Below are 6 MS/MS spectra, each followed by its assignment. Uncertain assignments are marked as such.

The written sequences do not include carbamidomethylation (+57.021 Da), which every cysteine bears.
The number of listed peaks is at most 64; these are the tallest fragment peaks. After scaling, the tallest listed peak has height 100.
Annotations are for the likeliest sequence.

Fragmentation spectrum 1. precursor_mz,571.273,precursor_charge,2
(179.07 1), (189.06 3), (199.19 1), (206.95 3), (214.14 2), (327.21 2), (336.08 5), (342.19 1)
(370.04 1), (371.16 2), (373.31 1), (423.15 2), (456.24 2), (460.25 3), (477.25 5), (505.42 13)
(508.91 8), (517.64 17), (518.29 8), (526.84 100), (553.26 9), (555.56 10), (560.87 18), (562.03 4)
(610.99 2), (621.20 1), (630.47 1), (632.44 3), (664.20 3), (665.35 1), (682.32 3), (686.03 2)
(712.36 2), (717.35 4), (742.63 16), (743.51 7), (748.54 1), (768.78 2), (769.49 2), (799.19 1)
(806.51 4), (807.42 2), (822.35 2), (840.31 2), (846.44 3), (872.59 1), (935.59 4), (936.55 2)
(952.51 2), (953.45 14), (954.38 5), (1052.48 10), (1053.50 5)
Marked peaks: {"y2": 189.06, "b1": 206.95, "b2": 336.08, "y5": 460.25, "y7": 632.44, "b6-H2O": 664.20, "b6-H2O isotope": 665.35, "b6": 682.32, "b7": 769.49, "y9": 806.51, "y9 isotope": 807.42, "b9": 953.45, "b9 isotope": 954.38, "b10": 1052.48, "b10 isotope": 1053.50}
Possible peptides:
* [Carbamyl]-YESSTASALVA (highly likely)
Modified residues: carbamylation on the N-terminus
Order not fixed by the main ion series: T5-A6, A8-L9

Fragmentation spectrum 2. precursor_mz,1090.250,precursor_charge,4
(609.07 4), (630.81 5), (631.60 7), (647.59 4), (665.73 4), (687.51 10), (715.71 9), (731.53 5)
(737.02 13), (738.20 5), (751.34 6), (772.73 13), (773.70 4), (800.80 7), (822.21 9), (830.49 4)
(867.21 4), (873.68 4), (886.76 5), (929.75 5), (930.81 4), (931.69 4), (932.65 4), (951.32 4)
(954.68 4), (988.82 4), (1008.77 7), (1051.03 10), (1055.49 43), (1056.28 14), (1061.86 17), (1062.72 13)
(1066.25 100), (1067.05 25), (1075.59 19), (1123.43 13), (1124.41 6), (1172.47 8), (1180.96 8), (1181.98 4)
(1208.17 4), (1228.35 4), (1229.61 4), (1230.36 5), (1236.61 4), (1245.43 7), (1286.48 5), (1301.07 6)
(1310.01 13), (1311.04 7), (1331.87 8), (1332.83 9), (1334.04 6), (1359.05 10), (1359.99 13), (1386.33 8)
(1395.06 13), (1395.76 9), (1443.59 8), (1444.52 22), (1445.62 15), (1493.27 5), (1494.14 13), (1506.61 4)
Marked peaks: no ion series assigned
Possible peptides: unknown

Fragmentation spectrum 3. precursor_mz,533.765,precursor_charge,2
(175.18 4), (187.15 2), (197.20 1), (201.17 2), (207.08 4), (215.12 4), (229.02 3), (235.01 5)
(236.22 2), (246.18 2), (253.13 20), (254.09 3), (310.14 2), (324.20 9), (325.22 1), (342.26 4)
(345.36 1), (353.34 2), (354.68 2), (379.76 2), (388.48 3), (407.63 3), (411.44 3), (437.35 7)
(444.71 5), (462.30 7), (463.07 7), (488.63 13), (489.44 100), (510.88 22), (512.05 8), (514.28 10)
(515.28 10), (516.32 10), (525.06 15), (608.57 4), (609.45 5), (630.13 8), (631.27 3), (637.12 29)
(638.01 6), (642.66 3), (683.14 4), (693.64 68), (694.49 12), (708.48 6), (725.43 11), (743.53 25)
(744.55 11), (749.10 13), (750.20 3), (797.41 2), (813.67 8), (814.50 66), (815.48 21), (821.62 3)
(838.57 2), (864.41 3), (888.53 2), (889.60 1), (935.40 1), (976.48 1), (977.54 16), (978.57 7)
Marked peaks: {"a2": 201.17, "y2": 253.13, "y3": 324.20, "b3": 342.26, "y4": 437.35, "parent-H2O 2+": 525.06, "y6": 725.43, "b6": 743.53, "b6 isotope": 744.55, "b7-NH3": 797.41, "b7": 814.50, "b7 isotope": 815.48, "y7": 838.57, "b8": 977.54, "b8 isotope": 978.57}
Possible peptides:
* DIICQIAYA (almost certain)
Modified residues: only the fixed ones
Order not fixed by the main ion series: D1-I2, C4-Q5

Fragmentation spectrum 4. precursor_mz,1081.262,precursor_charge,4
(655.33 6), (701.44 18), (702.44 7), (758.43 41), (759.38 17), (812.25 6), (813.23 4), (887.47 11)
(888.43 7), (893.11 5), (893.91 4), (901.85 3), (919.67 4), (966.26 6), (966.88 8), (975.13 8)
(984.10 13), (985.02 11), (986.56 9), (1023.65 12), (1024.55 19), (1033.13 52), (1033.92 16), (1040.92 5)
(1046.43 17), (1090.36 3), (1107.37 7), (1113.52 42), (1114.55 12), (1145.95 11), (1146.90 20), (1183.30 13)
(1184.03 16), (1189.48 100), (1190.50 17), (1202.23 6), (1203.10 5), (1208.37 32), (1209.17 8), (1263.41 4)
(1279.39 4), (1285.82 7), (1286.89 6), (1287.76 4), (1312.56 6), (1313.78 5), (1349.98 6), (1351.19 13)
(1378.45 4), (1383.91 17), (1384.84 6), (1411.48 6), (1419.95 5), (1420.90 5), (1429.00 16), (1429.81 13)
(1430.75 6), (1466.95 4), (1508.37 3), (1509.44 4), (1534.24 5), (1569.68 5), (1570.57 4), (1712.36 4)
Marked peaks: no ion series assigned
Possible peptides: not identified

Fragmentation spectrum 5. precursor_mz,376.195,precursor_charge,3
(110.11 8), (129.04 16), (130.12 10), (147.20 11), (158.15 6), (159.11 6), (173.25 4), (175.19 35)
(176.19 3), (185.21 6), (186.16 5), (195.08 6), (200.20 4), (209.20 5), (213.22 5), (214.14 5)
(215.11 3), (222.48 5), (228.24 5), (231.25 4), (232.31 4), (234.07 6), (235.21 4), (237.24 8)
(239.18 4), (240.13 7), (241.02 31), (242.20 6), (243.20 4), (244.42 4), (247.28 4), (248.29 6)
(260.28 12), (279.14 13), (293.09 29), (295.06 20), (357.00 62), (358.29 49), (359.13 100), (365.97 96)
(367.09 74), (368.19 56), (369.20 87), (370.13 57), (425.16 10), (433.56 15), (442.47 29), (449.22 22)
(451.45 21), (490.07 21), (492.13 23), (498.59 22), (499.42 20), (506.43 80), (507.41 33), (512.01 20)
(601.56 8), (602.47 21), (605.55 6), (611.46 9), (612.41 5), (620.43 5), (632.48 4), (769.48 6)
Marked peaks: {"y1-H2O": 129.04, "y1": 147.20, "b2": 260.28, "b3": 359.13, "b7 2+": 425.16, "y7 2+": 433.56, "y8 2+": 498.59, "b4": 506.43, "b4 isotope": 507.41}
Possible peptides:
* KMVM[Oxidation]ETIEK picked at isotope +2 (about even)

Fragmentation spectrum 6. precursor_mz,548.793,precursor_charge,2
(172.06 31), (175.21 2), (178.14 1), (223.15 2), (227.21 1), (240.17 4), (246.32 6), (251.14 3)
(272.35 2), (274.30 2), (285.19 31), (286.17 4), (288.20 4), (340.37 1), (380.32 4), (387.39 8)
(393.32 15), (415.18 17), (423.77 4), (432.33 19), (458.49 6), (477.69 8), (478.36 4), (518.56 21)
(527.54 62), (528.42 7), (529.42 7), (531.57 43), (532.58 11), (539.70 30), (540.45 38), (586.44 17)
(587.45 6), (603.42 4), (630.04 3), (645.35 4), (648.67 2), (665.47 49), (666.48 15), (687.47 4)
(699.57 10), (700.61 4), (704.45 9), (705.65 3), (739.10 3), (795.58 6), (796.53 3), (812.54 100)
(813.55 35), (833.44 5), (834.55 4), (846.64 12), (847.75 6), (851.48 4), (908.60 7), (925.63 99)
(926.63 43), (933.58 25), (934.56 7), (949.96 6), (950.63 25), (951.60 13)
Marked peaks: {"b1": 172.06, "y2": 246.32, "b2": 285.19, "y3": 393.32, "b3-NH3": 415.18, "b3": 432.33, "b4-NH3": 529.42, "parent-H2O 2+": 539.70, "b5-NH3": 586.44, "b5-NH3 isotope": 587.45, "b5": 603.42, "y6": 665.47, "y6 isotope": 666.48, "b6-NH3": 687.47, "b6": 704.45, "y7-NH3": 795.58, "y7-NH3 isotope": 796.53, "y7": 812.54, "y7 isotope": 813.55, "b7-H2O": 833.44, "b7": 851.48, "y8-NH3": 908.60, "y8": 925.63, "y8 isotope": 926.63, "b8-NH3": 933.58, "b8-NH3 isotope": 934.56, "b8": 950.63, "b8 isotope": 951.60}
Possible peptides:
* [Carbamyl]-QIFNGTFVK (highly likely)
Modified residues: carbamylation on the N-terminus
Order not fixed by the main ion series: N4-G5

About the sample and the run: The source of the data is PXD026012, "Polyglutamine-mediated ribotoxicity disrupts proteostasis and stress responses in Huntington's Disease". Species in the dataset: Homo sapiens and Mus musculus. Protein digestion was performed with trypsin. Fragments were measured at unit resolution, so match them within 0.5 m/z.